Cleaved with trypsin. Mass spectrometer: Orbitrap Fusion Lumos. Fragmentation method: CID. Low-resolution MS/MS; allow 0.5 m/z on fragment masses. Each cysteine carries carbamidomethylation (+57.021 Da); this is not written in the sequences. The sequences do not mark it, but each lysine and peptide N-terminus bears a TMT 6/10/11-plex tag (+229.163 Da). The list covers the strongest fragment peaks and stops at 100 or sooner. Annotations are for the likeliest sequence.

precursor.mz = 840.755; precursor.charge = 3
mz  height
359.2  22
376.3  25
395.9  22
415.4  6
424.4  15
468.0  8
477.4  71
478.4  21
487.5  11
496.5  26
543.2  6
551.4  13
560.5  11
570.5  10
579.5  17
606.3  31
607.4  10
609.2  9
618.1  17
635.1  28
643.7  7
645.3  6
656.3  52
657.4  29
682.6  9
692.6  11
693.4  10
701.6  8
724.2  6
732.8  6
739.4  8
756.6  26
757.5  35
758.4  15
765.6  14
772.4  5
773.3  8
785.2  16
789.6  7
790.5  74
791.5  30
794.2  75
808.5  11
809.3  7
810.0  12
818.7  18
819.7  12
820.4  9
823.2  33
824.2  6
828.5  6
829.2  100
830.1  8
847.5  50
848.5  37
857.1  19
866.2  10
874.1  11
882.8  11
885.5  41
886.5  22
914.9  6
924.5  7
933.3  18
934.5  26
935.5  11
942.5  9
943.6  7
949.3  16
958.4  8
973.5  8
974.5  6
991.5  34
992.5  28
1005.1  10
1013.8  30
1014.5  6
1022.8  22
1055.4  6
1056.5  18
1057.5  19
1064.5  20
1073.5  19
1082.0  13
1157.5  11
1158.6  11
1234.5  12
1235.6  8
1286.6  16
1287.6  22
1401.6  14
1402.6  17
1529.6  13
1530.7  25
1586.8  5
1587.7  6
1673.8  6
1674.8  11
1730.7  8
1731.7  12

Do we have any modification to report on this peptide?
The answer is no.

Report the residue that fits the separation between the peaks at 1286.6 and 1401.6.
gap=115.0; residue=aspartate (D); residue mass=115.0

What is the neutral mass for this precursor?
By the relation M = (m/z − 1.00728) × 3, M is 2519.243 Da.

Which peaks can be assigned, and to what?
mz,ion
376.3,y1 +K
477.4,y2 +T
606.3,y3 +E
693.4,y4 +S
790.5,y5 +P
395.9,y5(2+)
847.5,y6 +G
424.4,y6(2+)
934.5,y7 +S
468.0,y7(2+)
991.5,y8 +G
496.5,y8(2+)
560.5,y9(2+) +Q
1234.5,y10 +D
618.1,y10(2+)
682.6,y11(2+) +E
732.8,y12(2+) +T
818.7,y14(2+) +GN
1082.0,y19(2+)
359.2,b1 +E
543.2,b3 +PS
656.3,b4 +I
757.5,b5 +T
885.5,b6 +Q
942.5,b7 +G
1056.5,b8 +N
1157.5,b9 +T
1286.6,b10 +E
643.7,b10(2+)
1401.6,b11 +D
701.6,b11(2+)
1529.6,b12 +Q
765.6,b12(2+)
1586.8,b13 +G
794.2,b13(2+)
1673.8,b14 +S
1730.7,b15 +G
866.2,b15(2+)
914.9,b16(2+) +P
958.4,b17(2+) +S
772.4,y5-18
773.3,y5-17
973.5,y8-18
739.4,b5-18
828.5,b14-18(2+)
857.1,b15-18(2+)
478.4,y2 iso1
607.4,y3 iso1
657.4,b4 iso1
758.4,b5 iso1
791.5,y5 iso1
886.5,b6 iso1
935.5,y7 iso1
943.6,b7 iso1
1235.6,y10 iso1
1587.7,b13 iso1

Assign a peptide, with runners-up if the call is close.
EPSITQGNTEDQGSGPSETK
Match confidence: almost certain

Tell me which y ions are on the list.
y1, y2, y3, y4, y5, y6, y7, y8, y9, y10, y11, y12, y14 and y19.

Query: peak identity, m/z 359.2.
The identity of the m/z 359.2 peak is b1: the first residue (E), charge 1+.

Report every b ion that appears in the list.
b1, b3, b4, b5, b6, b7, b8, b9, b10, b11, b12, b13, b14, b15, b16 and b17.